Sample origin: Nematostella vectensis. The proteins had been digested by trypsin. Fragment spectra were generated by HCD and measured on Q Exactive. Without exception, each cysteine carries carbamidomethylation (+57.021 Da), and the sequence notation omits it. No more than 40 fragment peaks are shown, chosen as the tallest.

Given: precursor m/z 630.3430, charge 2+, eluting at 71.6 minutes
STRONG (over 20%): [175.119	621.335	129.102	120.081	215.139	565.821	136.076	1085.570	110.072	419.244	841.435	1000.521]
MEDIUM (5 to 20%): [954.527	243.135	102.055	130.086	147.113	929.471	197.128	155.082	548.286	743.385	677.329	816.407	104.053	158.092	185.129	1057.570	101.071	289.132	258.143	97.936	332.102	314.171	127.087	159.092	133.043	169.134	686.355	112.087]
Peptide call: ELALREELMR [confident, 99%]
Monoisotopic mass: 1258.6704 Da
Explained intensity: 60%
Cleavages seen: 8 of 9
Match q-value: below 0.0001
From protein: Spectrin beta chain (NEMVEDRAFT_v1g165235, A7S1C0)
Observed mass: 1258.671 Da
Order not fixed by the main ion series: L4-R5
Ions assigned: {"a1": 102.055, "immonium M": 104.053, "immonium R-NH3": 112.087, "y1-NH3": 158.092, "y1": 175.119, "int. LA": 185.129, "a2": 215.139, "b2": 243.135, "y2-NH3": 289.132, "b3": 314.171, "y3": 419.244, "y4": 548.286, "y9^2": 565.821, "prec-H2O^2": 621.335, "y5": 677.329, "y6-NH3": 816.407, "b7": 841.435, "b8": 954.527, "y8-NH3": 1000.521, "a9": 1057.570, "b9": 1085.570}